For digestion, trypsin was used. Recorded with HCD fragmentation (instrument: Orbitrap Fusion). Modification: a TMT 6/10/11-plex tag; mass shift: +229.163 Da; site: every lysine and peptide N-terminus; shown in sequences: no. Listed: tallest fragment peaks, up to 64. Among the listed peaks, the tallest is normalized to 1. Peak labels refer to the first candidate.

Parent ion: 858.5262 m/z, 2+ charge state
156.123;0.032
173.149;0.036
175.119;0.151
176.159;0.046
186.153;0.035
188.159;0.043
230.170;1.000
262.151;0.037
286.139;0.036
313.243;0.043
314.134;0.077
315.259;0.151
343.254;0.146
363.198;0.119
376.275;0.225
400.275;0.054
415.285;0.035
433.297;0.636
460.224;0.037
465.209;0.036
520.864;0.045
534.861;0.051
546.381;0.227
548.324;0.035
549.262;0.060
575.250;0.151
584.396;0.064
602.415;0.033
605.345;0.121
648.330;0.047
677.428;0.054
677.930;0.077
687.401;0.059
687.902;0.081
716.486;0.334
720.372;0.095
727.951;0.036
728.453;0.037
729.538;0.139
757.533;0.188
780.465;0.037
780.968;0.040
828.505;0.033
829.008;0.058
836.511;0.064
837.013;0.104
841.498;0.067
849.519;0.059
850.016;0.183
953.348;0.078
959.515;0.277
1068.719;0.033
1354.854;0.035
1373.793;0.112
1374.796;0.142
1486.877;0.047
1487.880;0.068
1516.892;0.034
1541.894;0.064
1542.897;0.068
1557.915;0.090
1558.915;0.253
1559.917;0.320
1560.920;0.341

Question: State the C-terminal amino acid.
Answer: Arginine (R).

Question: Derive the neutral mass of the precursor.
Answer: That works out to 1715.038 Da: (m/z − 1.00728) × 2.

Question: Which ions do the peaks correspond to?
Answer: [(175.119, "y1 +R"), (262.151, "y2 +S"), (363.198, "y3 +T"), (549.262, "y5 +GE"), (648.330, "y6 +V"), (959.515, "y9 +PTL"), (1373.793, "y11 +GK"), (687.401, "y11++"), (343.254, "b1 +I"), (400.275, "b2 +G"), (757.533, "b3 +K"), (1068.719, "b6 +PTL"), (534.861, "b6++"), (584.396, "b7++ +V"), (677.428, "b9++ +GE"), (727.951, "b10++ +T"), (315.259, "a1"), (729.538, "a3"), (849.519, "precursor-H2O++"), (850.016, "precursor-NH3++"), (286.139, "int VGE"), (230.170, "whole tag"), (677.930, "b9++ M+1"), (687.902, "y11++ M+1"), (728.453, "b10++ M+1"), (1374.796, "y11 M+1")]

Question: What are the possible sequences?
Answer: IGKPTLVGETSR (99%)

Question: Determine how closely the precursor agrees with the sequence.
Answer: The calculated m/z comes out at 858.5246, for an error of +1.8 ppm.

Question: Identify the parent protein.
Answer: ATPase family AAA domain-containing protein 3A homolog (bor, Q9VEX6), residues 285 to 296.

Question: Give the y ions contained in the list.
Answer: y1, y2, y3, y5, y6, y9 and y11.

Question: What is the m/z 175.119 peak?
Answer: Identity of m/z 175.119: y1 - the last residue (R), charge 1+.